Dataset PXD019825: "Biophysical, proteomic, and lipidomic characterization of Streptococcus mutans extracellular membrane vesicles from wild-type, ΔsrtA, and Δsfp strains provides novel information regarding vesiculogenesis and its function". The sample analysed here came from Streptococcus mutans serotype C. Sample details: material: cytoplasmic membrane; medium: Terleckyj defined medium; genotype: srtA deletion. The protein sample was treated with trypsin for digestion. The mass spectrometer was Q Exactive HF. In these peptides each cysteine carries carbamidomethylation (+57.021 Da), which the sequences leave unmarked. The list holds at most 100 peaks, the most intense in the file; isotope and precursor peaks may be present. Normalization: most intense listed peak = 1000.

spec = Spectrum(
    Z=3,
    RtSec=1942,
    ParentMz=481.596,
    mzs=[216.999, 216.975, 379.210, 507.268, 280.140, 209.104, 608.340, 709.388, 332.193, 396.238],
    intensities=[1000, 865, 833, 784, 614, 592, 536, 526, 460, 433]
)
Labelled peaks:
ion	m/z
b4	379.210
b5	507.268
b3	280.140
b2	209.104
y5	608.340
y6	709.388
y3	332.193
Rank 1: HAAVQAGVTYLNAK
Confidence in the match: 99%
Not ruled out: nothing close
Modified residues: none | Elemental formula: C64H103N19O19 | Cleavages seen: 7 of 13 | From protein: UDP-N-acetylmuramoylalanine--D-glutamate ligase (murD, Q8DVE3) | Organism: Streptococcus mutans | Residues whose order the peaks leave open: H1-A2, A6-V8, Y10-L11, N12-K14